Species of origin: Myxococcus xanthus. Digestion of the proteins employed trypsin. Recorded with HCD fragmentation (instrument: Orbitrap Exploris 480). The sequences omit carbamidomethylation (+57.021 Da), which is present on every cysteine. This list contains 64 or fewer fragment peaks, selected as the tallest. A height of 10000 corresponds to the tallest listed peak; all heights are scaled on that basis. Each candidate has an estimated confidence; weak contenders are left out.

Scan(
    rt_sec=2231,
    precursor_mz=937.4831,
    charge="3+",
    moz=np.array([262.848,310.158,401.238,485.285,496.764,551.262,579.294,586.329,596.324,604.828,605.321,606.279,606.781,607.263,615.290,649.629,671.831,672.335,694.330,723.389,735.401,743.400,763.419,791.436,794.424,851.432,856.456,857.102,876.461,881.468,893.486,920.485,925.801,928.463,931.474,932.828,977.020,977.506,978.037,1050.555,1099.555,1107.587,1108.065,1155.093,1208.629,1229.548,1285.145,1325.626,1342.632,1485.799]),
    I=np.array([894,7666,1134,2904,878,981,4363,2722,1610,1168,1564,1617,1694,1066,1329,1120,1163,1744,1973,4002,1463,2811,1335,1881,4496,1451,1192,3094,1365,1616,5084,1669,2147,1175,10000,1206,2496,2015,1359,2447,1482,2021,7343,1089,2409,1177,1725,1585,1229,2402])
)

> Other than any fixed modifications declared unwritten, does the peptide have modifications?
The answer is yes: biotinylation on K3.

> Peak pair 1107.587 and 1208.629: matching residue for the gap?
The match is threonine (T): gap 101.042, residue mass 101.048.

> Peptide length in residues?
23 amino acid residues.

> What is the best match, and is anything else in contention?
QLK(bio)DFNQELFLTDVVAHTPAAAR (confidence 90%)

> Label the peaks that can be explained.
485.29  y5
586.33  y6
723.39  y7
794.42  y8
893.49  y9
1107.59  y11
1208.63  y12
604.83  y12 2+
791.44  y15 2+
977.02  y18 2+
1050.56  y19 2+
1108.07  y20 2+
1285.15  y21 2+
857.10  y21 3+
596.32  b3
1229.55  b8
615.29  b8 2+
1342.63  b9
671.83  b9 2+
876.46  y9-NH3
1099.56  y20-NH3 2+
579.29  b3-NH3
694.33  b4-NH3
606.28  b8-H2O 2+
606.78  b8-NH3 2+
1325.63  b9-NH3
931.47  precursor-H2O 3+
672.34  b9 2+ isotope